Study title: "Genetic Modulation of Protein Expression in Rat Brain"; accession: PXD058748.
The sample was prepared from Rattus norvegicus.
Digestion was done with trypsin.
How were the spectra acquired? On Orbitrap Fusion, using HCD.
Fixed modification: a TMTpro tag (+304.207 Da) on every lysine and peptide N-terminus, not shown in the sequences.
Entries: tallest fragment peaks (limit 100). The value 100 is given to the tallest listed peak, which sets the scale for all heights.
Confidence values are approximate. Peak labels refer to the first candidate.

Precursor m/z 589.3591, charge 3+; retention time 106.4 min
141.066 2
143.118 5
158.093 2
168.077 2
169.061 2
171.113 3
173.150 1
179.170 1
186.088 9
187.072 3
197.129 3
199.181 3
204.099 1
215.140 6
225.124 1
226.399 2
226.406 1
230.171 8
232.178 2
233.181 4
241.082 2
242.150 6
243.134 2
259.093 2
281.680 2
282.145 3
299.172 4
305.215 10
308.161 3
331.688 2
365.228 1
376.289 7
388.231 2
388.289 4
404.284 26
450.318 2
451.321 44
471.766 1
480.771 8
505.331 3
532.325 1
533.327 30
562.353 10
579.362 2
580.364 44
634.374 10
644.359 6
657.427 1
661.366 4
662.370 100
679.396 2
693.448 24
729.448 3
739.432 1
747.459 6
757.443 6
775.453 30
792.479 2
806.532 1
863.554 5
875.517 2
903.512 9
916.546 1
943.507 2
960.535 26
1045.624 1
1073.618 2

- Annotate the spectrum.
  451.321 = y1, 580.364 = y2, 693.448 = y3, 806.532 = y4, 863.554 = y5, 404.284 = b1, 533.327 = b2, 662.370 = b3, 775.453 = b4, 903.512 = b5, 960.535 = b6, 1073.618 = b7, 562.353 = y2-H2O, 281.680 = y2-H2O²⁺, 644.359 = b3-H2O, 757.443 = b4-H2O, 943.507 = b6-NH3, 376.289 = a1, 505.331 = a2, 634.374 = a3, 747.459 = a4, 875.517 = a5, 1045.624 = a7, 143.118 = int. GL-CO, 158.093 = int. QG-CO, 171.113 = int. GL, 186.088 = int. QG, 215.140 = int. EL-CO, 225.124 = int. EL-H2O, 241.082 = int. EE-H2O, 242.150 = int. LQ, 243.134 = int. EL, 259.093 = int. EE, 299.172 = int. LQG, 305.215 = intact tag

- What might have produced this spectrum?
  {"VEELQGLLEK": "99%"}

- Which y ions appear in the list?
  y1, y2, y3, y4 and y5.

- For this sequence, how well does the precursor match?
  Error in ppm: +4.1 (calculated m/z 589.3567).